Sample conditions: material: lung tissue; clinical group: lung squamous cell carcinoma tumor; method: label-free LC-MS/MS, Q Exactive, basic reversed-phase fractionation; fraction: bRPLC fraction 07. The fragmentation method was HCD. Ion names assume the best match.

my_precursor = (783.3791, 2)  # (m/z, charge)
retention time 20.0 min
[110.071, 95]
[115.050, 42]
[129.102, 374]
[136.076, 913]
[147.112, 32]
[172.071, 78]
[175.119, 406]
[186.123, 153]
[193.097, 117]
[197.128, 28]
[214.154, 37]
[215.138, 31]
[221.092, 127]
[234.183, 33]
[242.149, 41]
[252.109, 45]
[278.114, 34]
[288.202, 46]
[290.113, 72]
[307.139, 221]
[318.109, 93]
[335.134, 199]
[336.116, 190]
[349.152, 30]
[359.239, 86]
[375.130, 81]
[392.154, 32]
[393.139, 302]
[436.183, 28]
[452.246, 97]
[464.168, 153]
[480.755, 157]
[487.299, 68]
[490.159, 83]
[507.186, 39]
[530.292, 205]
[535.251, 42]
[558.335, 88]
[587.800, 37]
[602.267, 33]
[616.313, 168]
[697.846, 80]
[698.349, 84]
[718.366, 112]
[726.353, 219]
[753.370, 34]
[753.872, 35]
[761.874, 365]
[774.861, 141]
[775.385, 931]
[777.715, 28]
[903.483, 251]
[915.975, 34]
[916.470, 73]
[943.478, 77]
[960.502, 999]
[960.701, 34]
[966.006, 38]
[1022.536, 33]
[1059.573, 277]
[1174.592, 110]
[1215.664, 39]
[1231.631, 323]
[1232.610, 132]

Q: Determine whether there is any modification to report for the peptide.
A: Yes (carbamylation on the N-terminus and carbamidomethylation on C10).

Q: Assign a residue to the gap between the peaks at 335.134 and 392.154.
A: The match is glycine (G): gap 57.020, residue mass 57.021.

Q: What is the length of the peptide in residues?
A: Residues: 15.

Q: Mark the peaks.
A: 175.119 [y1 +R], 288.202 [y2 +L], 359.239 [y3 +A], 487.299 [y4 +Q], 558.335 [y5 +A], 718.366 [y6 +C[Carbamidomethyl]], 775.385 [y7 +G], 903.483 [y8 +K], 452.246 [y8++], 960.502 [y9 +G], 480.755 [y9++], 1059.573 [y10 +V], 530.292 [y10++], 1174.592 [y11 +D], 587.800 [y11++], 1231.631 [y12 +G], 616.313 [y12++], 697.846 [y13++ +Y], 726.353 [y14++ +G], 115.050 [b1 +[Carbamyl]-A], 172.071 [b2 +G], 335.134 [b3 +Y], 392.154 [b4 +G], 507.186 [b5 +D], 943.478 [y9-NH3], 307.139 [a3], 774.861 [precursor-NH3++], 186.123 [GK internal], 193.097 [GY-CO internal], 221.092 [GY internal], 278.114 [GYG internal], 393.139 [GYGD internal], 136.076 [immonium Y], 698.349 [y13++ iso1]

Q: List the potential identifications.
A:
* [Carbamyl]-AGYGDVGKGC[Carbamidomethyl]AQALR	99%

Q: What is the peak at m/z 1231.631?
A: m/z 1231.631: y12, the last 12 residues (GDVGKGCAQALR), charge 1+.

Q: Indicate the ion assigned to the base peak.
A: The annotation at m/z 960.502 is y9, which stands for the last 9 residues (GKGCAQALR), charge 1+.

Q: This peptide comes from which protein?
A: Adenosylhomocysteinase (AHCY, P23526), residues 219 to 233.